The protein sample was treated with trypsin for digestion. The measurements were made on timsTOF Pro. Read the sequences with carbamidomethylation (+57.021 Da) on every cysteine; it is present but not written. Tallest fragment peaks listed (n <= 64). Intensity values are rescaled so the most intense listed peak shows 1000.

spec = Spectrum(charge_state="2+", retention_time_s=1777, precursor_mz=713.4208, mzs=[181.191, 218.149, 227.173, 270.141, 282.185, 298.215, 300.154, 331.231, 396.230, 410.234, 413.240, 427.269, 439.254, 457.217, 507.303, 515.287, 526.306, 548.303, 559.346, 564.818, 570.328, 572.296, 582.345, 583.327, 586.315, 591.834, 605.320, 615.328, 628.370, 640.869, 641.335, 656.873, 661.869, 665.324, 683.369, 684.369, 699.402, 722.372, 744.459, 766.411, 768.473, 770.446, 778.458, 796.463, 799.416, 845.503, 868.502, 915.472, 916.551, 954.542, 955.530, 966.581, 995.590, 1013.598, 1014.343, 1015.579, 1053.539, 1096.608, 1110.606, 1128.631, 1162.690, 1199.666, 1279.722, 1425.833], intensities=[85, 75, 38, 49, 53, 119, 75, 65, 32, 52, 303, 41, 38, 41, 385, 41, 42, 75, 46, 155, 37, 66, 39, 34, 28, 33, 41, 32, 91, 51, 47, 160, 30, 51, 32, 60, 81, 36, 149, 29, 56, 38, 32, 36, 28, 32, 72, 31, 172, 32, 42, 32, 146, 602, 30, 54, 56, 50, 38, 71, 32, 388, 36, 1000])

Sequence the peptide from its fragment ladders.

The neutral mass is 1424.827 Da for the 2+ precursor at m/z 713.4208.

Reading from the C-terminal end, the y series starts at water plus a proton (19.018):
y2 218.149: +199.131 = a gap that could be A + K
y3 331.231: +113.082 = L/I
y5 559.346: +228.115 = a gap that could be D + L/I, or E + V
y7 744.459: +185.113 = a gap that could be G + K
y8 845.503: +101.044 = T
y9 916.551: +71.048 = A
y10 1013.598: +97.047 = P
y11 1128.631: +115.033 = D
y12 1199.666: +71.035 = A
Last y ion to whole peptide (MH+): 226.17 = a mass that would fit L/I + L/I

Beginning at a proton (1.007), read the b ions from the N-terminus:
b2 227.173: +226.166 = a mass that would fit L/I + L/I
b3 298.215: +71.042 = A
b4 413.240: +115.025 = D
b 1279.722: +866.482 = a gap, left open
Subtracting water and the last b ion from MH+: 128.10 = K

From b 1279.722, y 218.149 and the neutral mass: 71.03 = A

Result: [gap 226.166]ADPAT[gap 185.113][gap 228.115]LAK, incomplete where a mass is shown. L = Leu or Ile.

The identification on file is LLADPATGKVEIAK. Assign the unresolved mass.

226.166: LL, 226.168 by calculation
185.113: GK, 185.116 by calculation
228.115: VE, 228.111 by calculation
The peptide's calculated mass is 1424.824 Da.

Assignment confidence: 0.99
Peak assignments: [(218.149, "y2"), (227.173, "b2"), (298.215, "b3"), (300.154, "internal-LAD"), (331.231, "y3"), (413.240, "b4"), (507.303, "y10++"), (548.303, "b11++"), (559.346, "y5"), (564.818, "y11++"), (656.873, "y13++"), (744.459, "y7"), (845.503, "y8"), (916.551, "y9"), (995.590, "y10-H2O"), (1013.598, "y10"), (1110.606, "y11-H2O"), (1128.631, "y11"), (1199.666, "y12"), (1279.722, "b13"), (1425.833, "parent")]